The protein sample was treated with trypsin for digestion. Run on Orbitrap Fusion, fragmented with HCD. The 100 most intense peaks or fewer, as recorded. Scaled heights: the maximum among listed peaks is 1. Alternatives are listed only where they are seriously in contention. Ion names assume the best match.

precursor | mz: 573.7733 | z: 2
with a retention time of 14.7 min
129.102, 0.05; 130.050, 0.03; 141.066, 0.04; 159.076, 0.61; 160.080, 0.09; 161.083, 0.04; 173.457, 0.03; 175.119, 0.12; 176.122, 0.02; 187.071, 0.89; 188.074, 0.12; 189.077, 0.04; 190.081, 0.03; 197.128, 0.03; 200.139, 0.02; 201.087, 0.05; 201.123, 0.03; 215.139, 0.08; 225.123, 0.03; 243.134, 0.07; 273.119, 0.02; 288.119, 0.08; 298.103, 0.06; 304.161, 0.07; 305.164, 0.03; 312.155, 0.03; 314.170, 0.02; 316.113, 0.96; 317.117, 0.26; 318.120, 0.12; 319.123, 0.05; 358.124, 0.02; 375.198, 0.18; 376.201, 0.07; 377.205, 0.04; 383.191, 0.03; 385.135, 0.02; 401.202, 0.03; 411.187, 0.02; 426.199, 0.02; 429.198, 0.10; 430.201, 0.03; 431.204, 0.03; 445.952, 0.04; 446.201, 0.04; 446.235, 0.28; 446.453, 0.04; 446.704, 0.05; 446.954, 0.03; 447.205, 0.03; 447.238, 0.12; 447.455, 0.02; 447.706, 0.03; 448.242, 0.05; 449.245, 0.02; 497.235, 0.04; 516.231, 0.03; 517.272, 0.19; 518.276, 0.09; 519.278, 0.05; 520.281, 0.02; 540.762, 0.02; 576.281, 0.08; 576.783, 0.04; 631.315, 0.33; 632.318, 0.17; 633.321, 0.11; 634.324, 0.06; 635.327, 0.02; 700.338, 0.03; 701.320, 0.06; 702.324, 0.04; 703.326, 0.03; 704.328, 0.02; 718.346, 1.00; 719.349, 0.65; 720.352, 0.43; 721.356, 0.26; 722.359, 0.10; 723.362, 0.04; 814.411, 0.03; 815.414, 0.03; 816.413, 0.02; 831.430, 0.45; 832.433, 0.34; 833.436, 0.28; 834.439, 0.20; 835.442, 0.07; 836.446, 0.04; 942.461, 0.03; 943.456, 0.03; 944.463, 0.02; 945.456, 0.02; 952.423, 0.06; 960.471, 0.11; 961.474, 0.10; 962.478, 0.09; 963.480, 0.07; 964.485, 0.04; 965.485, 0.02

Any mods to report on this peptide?
Modifications to report: none.

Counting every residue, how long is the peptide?
11 residues in total.

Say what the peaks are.
159.08 = a2 | 160.08 = a2+i | 175.12 = y1 | 176.12 = y1+i | 187.07 = b2 | 188.07 = b2+i | 189.08 = b2+2i | 201.09 = int(AE) | 201.12 = int(LS) | 215.14 = int(EL-CO) | 225.12 = int(EL-H2O) | 243.13 = int(EL) | 273.12 = int(SNA) | 288.12 = a3 | 298.10 = b3-H2O | 304.16 = y2 | 305.16 = y2+i | 314.17 = int(AEL) | 316.11 = b3 | 317.12 = b3+i | 318.12 = b3+2i | 319.12 = b3+3i | 375.20 = y3 | 376.20 = y3+i | 401.20 = a4 | 411.19 = b4-H2O | 429.20 = b4 | 430.20 = b4+i | 446.24 = y4 | 516.23 = b5 | 517.27 = y5 | 518.28 = y5+i | 519.28 = y5+2i | 520.28 = y5+3i | 631.32 = y6 | 632.32 = y6+i | 633.32 = y6+2i | 634.32 = y6+3i | 700.34 = y7-H2O | 718.35 = y7 | 719.35 = y7+i | 720.35 = y7+2i | 721.36 = y7+3i | 814.41 = y8-NH3 | 815.41 = y8-NH3+i | 816.41 = y8-NH3+2i | 831.43 = y8 | 832.43 = y8+i | 833.44 = y8+2i | 834.44 = y8+3i | 942.46 = y9-H2O | 943.46 = y9-H2O+i | 944.46 = y9-H2O+2i | 960.47 = y9 | 961.47 = y9+i | 962.48 = y9+2i | 963.48 = y9+3i

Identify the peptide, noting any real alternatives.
{"DAELSNAAAER": "confident"}

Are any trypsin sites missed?
No, none.

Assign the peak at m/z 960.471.
The signal at m/z 960.471 corresponds to y9, namely the last 9 residues (ELSNAAAER), charge 1+.

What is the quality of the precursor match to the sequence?
The deviation from the calculated m/z of 573.7729 is +0.7 ppm.

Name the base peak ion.
m/z 718.346 is identified as y7, representing the last 7 residues (SNAAAER), charge 1+.